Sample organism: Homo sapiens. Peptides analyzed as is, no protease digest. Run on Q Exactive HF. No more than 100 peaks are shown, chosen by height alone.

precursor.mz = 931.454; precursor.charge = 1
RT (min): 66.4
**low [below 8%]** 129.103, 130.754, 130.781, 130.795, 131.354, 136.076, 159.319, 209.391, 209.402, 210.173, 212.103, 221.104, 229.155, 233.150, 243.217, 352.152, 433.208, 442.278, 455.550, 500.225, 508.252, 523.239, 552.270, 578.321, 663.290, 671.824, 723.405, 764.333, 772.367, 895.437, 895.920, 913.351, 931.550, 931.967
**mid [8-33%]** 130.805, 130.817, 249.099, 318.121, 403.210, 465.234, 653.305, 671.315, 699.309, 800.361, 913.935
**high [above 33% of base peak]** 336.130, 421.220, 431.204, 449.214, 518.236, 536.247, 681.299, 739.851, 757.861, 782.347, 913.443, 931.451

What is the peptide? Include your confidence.
(-17.03)-QHSISYTL
How sure: 99%

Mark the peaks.
- 136.08: imm Y
- 221.10: a2+
- 233.15: y2+
- 249.10: b2+
- 336.13: b3+
- 352.15: int(SYT)
- 421.22: a4+
- 431.20: b4-H2O+
- 449.21: b4+
- 465.23: y4-H2O+
- 508.25: a5+
- 518.24: b5-H2O+
- 536.25: b5+
- 578.32: y5-H2O+
- 671.32: a6+
- 681.30: b6-H2O+
- 699.31: b6+
- 772.37: a7+
- 782.35: b7-H2O+
- 800.36: b7+
- 913.44: precursor-H2O+
- 931.45: precursor+

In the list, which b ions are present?
b2, b3, b4, b5, b6 and b7.

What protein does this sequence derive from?
E3 ubiquitin-protein ligase pellino homolog 1 (PELI1, Q96FA3), residues 74 to 81; number of other genes with the same peptide: 2.

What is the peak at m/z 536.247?
The ion at m/z 536.247 is b5+, corresponding to the first 5 residues (QHSIS), charge 1+.

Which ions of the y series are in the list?
y2.